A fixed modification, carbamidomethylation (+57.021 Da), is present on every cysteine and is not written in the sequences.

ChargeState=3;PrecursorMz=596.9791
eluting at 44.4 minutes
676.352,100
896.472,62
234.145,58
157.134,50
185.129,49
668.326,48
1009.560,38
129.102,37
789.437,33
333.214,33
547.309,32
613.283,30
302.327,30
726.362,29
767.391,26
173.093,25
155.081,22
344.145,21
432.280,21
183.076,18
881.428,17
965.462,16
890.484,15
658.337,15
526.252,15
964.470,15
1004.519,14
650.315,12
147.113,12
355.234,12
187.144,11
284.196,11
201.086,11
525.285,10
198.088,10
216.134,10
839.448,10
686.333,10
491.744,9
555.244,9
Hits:
#1 EAEDKIVNTLEDVVSK, 0.99
Modifications: none
Molecular formula: C76H129N19O30
Cleavages seen: 11 of 15
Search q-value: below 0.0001
Measured neutral mass: 1787.915 Da
Ion assignments:
676.352,100 = y6
896.472,62 = ?
234.145,58 = y2
157.134,50 = ?
185.129,49 = ?
668.326,48 = b6-H2O
1009.560,38 = ?
129.102,37 = y1-H2O
789.437,33 = y7
333.214,33 = y3
547.309,32 = y5
613.283,30 = ?
302.327,30 = ?
726.362,29 = ?
767.391,26 = b7-H2O
173.093,25 = a2
155.081,22 = ?
344.145,21 = internal EDV
432.280,21 = y4
183.076,18 = b2-H2O
881.428,17 = b8-H2O
965.462,16 = ?
890.484,15 = y8
658.337,15 = y6-H2O
526.252,15 = ?
964.470,15 = ?
1004.519,14 = y9
650.315,12 = ?
147.113,12 = y1
355.234,12 = ?
187.144,11 = ?
284.196,11 = ?
201.086,11 = b2
525.285,10 = ?
198.088,10 = ?
216.134,10 = y2-H2O
839.448,10 = ?
686.333,10 = b6
491.744,9 = b9-H2O^2
555.244,9 = b5-H2O
Looks chimeric with: ALLGLISSYEK [z=2] - 185.129 b2 | 355.234 b4 | 526.252 y4 | 613.283 y5 | 839.448 y7 | 896.472 y8 | 1009.560 y9

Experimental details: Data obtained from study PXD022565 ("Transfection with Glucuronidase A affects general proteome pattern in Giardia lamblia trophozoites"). The sample under study is from Giardia duodenalis assemblage B. Sample details: strain: WBC6; material: trophozoites; genotype: wild type (untransfected); medium: modified TYI-S-33. The digestion used trypsin. The measurements used Q Exactive HF as the mass spectrometer and HCD for fragmentation.